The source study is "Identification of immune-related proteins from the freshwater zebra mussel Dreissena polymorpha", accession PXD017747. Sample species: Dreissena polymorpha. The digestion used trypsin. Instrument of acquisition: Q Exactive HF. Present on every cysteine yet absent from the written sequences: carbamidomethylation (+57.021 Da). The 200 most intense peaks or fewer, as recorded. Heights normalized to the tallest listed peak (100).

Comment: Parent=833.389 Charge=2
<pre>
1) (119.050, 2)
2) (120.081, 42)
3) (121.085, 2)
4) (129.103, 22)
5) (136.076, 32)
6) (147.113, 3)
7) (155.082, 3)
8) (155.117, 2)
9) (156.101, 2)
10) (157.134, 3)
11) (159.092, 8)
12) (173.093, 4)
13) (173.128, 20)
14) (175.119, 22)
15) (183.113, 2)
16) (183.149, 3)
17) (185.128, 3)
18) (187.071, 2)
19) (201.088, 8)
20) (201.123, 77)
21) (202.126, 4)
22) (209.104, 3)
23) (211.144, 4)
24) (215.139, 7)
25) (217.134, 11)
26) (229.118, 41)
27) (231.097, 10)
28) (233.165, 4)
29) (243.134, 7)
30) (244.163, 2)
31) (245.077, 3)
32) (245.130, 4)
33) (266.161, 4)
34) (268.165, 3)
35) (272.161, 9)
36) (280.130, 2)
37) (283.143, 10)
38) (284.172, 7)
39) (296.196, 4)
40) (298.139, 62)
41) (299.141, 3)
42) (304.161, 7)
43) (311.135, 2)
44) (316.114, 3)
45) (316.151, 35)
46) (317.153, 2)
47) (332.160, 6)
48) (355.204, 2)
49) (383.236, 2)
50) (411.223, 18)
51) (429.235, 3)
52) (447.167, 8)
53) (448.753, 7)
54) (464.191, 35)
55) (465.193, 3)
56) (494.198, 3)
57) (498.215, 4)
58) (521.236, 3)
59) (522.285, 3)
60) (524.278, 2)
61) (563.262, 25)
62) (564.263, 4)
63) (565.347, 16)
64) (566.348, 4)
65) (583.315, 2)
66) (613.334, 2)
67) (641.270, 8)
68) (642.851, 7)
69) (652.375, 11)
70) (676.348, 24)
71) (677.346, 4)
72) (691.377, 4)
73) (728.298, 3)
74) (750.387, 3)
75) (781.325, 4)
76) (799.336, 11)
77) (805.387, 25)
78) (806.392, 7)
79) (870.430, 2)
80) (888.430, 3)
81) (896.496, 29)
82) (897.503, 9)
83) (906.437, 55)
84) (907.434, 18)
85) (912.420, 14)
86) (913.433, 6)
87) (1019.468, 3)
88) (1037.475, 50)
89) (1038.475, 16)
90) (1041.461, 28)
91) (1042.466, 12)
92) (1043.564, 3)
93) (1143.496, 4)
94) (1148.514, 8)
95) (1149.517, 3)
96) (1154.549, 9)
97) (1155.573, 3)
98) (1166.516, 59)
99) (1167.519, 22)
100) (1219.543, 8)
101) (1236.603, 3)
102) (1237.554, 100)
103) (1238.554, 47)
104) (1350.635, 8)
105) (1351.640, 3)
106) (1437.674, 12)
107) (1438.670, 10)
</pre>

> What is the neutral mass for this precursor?
A neutral mass of 1664.763 Da follows from (m/z − 1.00728) × 2.

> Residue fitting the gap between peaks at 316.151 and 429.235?
Here the gap is 113.084, a match for leucine or isoleucine (L/I) with its residue mass of 113.084.

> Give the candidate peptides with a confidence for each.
{"DISIAEMTELVCER": "90%"}

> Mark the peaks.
[(175.119, "y1"), (304.161, "y2"), (464.191, "y3"), (563.262, "y4"), (676.348, "y5"), (805.387, "y6"), (906.437, "y7"), (1037.475, "y8"), (1166.516, "y9"), (1237.554, "y10"), (1350.635, "y11"), (1437.674, "y12"), (229.118, "b2"), (316.151, "b3"), (429.235, "b4"), (447.167, "y3-NH3"), (888.430, "y7-H2O"), (1019.468, "y8-H2O"), (1148.514, "y9-H2O"), (1219.543, "y10-H2O"), (298.139, "b3-H2O"), (411.223, "b4-H2O"), (201.123, "a2"), (157.134, "internal IA-CO"), (173.093, "internal AE-CO"), (185.128, "internal IA"), (201.088, "internal AE"), (215.139, "internal EL-CO"), (231.097, "internal TE"), (243.134, "internal EL"), (272.161, "internal SIA"), (202.126, "a2 iso1"), (299.141, "b3-H2O iso1"), (317.153, "b3 iso1"), (465.193, "y3 iso1"), (564.263, "y4 iso1"), (677.346, "y5 iso1"), (806.392, "y6 iso1"), (907.434, "y7 iso1"), (1038.475, "y8 iso1"), (1149.517, "y9-H2O iso1"), (1167.519, "y9 iso1"), (1238.554, "y10 iso1"), (1351.640, "y11 iso1"), (1438.670, "y12 iso1")]

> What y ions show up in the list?
y1, y2, y3, y4, y5, y6, y7, y8, y9, y10, y11 and y12.

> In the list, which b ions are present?
b2, b3 and b4.

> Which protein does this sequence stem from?
Alpha-2-macroglobulin (DPMN_107739, A0A9D4K7I7), residues 1646 to 1659 (not unique: other genes encoding it, 1).